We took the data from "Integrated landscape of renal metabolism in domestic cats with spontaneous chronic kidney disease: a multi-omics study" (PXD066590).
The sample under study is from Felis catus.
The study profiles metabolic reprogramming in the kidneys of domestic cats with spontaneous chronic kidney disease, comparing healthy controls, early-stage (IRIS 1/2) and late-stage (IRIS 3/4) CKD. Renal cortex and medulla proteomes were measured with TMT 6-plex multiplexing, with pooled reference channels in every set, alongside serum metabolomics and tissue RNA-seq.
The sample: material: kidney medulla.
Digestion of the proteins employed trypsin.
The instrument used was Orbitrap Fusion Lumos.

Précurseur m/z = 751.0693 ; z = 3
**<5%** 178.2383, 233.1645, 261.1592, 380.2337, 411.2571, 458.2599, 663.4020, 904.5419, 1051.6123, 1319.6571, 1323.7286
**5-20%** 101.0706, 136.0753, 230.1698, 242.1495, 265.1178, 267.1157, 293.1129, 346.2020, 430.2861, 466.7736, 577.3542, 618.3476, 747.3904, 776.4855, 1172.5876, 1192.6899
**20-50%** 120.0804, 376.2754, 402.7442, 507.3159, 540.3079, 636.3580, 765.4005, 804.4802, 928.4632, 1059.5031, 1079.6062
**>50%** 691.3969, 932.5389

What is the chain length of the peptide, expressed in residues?
Length: 14 residues.

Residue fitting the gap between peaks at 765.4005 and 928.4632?
The residue mass of tyrosine (Y) is 163.0633, which matches the gap of 163.0627.

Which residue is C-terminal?
The residue is lysine (K).

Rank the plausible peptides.
1) (+229.16)-SLFNIQFLMYEEMK(+229.16)	very high, 99%

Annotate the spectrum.
  101.0706 immonium Q
  120.0804 immonium F
  136.0753 immonium Y
  230.1698 intact tag
  233.1645 internal LF-28
  242.1495 internal IQ
  261.1592 internal LF
  265.1178 internal YE-28
  293.1129 internal YE
  376.2754 y1
  430.2861 b2
  507.3159 y2
  577.3542 b3
  618.3476 y3-18
  636.3580 y3
  663.4020 a4
  691.3969 b4
  747.3904 y4-18
  765.4005 y4
  776.4855 a5
  804.4802 b5
  904.5419 a6
  928.4632 y5
  932.5389 b6
  1051.6123 a7
  1059.5031 y6
  1079.6062 b7
  1172.5876 y7
  1192.6899 b8
  1319.6571 y8
  1323.7286 b9